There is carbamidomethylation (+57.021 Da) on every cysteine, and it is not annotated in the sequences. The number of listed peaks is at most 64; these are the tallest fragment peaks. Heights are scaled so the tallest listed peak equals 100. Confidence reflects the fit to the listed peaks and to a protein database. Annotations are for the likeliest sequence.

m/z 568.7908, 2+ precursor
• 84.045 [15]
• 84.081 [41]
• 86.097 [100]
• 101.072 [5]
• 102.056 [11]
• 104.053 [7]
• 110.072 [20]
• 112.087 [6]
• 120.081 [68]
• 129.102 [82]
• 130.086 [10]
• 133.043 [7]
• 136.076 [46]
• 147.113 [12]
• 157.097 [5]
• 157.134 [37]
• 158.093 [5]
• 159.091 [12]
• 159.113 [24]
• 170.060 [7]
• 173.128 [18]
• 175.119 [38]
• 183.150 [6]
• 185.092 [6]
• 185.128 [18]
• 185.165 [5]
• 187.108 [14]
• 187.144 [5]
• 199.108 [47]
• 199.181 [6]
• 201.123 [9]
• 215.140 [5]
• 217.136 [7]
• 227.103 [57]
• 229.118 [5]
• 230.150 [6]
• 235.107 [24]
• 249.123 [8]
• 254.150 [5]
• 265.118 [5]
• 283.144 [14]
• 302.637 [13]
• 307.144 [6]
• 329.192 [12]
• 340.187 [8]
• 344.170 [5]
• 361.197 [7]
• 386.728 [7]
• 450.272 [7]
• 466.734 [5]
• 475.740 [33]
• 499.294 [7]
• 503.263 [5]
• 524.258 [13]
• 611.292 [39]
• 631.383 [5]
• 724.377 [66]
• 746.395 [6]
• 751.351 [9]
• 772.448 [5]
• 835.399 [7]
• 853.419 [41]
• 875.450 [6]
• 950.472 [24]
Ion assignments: 175.12 [y1 +R] | 361.20 [y2 +W] | 524.26 [y3 +Y] | 611.29 [y4 +S] | 724.38 [y5 +L] | 853.42 [y6 +E] | 950.47 [y7 +P] | 475.74 [y7++] | 187.11 [b2 +VS] | 158.09 [y1-NH3] | 344.17 [y2-NH3] | 835.40 [y6-H2O] | 466.73 [y7-H2O++] | 159.11 [a2] | 157.10 [int(SP-CO)] | 173.13 [int(LS-CO)] | 185.09 [int(SP)] | 199.11 [int(PE-CO)] | 201.12 [int(LS)] | 227.10 [int(PE)] | 340.19 [int(PEL)] | 84.05 [imm E-H2O] | 86.10 [imm L/I] | 102.06 [imm E] | 112.09 [imm R-NH3] | 136.08 [imm Y] | 159.09 [imm W]
Leading candidate: VSPELSYWR - 0.99
Modifications: none
Formula: C53H77N13O15
Error: +0.7 ppm
Intensity explained: 57%
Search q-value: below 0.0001
From protein: Ubiquitin carboxyl-terminal hydrolase 7 (EmuJ_000875300, A0A068YCW6)
Protein's organism: Echinococcus multilocularis
Order not shown by the fragments: V1-S2

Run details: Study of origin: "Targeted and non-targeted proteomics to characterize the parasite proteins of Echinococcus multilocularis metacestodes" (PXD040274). Sample species: Echinococcus multilocularis. Sample details: material: metacestode vesicle tissue; method: nanoLC C18, Q Exactive, data-dependent label-free. Proteins were proteolysed with trypsin. Fragmentation mode: HCD.